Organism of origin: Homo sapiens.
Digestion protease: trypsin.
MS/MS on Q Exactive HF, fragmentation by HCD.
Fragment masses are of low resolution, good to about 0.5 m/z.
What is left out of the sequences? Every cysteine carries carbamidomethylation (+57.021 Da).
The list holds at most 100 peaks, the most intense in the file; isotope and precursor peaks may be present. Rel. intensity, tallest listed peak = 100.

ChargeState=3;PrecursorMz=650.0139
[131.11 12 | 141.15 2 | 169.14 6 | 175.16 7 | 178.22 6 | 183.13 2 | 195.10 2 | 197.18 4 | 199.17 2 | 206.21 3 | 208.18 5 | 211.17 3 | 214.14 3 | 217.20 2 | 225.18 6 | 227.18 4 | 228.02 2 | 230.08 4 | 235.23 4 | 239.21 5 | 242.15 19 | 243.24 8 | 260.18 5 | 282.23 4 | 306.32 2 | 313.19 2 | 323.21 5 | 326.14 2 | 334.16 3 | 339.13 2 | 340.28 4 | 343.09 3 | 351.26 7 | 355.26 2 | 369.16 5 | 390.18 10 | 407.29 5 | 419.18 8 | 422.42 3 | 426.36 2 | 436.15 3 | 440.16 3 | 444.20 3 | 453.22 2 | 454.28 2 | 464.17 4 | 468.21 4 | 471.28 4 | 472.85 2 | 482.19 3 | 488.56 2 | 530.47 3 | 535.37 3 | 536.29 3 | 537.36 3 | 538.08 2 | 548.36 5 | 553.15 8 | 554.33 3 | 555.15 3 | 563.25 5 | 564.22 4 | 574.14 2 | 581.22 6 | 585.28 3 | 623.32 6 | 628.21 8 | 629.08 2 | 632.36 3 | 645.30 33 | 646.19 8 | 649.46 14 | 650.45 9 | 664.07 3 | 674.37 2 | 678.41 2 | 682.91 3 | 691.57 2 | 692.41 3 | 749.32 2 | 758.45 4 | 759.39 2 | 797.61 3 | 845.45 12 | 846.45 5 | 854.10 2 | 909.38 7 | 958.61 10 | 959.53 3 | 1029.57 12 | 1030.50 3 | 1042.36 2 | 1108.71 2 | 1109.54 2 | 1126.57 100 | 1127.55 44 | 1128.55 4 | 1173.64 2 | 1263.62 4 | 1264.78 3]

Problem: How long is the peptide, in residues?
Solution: 17 residues long.

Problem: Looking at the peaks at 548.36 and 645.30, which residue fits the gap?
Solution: A difference of 96.94 is observed; it matches proline (P), residue mass 97.05.

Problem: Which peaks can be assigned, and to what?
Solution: y1 (175.16); a2 (214.14); b2 (242.15); b3 (355.26); y3 (419.18); y4 (548.36); y5-NH3 (628.21); y5-NH3 isotope (629.08); y11++ (632.36); y5 (645.30); y5 isotope (646.19); y12++ (682.91); y6 (758.45); y6 isotope (759.39); y7 (845.45); y7 isotope (846.45); y15++ (854.10); y8 (958.61); y8 isotope (959.53); y9 (1029.57); y9 isotope (1030.50); y10 (1126.57); y10 isotope (1127.55); y11 (1263.62); y11 isotope (1264.78)

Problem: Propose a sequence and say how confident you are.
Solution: IQLNDTHPALSIPELMR, probability 0.99

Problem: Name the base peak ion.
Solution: The peak at m/z 1126.57 belongs to y10, i.e. the last 10 residues (PALSIPELMR), charge 1+.

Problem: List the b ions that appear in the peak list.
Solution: b2 and b3.

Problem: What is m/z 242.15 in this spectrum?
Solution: The ion b2 accounts for m/z 242.15: the first 2 residues (IQ), charge 1+.

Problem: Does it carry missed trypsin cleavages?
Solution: No.